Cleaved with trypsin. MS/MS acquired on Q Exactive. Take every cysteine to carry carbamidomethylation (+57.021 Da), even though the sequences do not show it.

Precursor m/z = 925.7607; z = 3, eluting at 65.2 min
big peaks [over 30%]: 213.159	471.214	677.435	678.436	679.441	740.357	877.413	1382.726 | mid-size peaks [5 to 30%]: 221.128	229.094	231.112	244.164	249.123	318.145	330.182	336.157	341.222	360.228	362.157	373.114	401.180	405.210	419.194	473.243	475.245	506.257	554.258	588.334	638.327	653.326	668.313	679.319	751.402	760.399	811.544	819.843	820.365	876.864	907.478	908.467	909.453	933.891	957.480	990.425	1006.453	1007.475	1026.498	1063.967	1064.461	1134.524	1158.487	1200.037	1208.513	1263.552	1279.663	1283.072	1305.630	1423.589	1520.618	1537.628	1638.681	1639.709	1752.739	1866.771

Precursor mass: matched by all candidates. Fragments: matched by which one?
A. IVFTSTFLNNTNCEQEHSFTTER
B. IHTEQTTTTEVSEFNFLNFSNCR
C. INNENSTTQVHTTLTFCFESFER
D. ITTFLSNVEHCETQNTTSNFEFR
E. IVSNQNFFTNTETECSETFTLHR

A, namely IVFTSTFLNNTNCEQEHSFTTER. b and y ions matched: 21 for A, 0 for B, 2 for C, 0 for D and 1 for E.

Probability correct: 0.99
Ions assigned: {"213.159": "b2", "877.413": "y7", "740.357": "y6", "506.257": "y4", "1134.524": "y9", "1006.453": "y8", "1263.552": "y10", "933.891": "y15++", "653.326": "y5", "1537.628": "y12", "318.145": "internal FTS-H2O", "249.123": "internal FT", "1866.771": "y15", "221.128": "internal FT-CO", "1423.589": "y11", "405.210": "y3", "360.228": "b3", "1638.681": "y13", "990.425": "y16++", "1752.739": "y14", "876.864": "y14++", "231.112": "internal FT-H2O", "819.843": "y13++", "1208.513": "y20++", "336.157": "internal FTS", "229.094": "internal NN", "1063.967": "y17++", "1520.618": "y12-NH3"}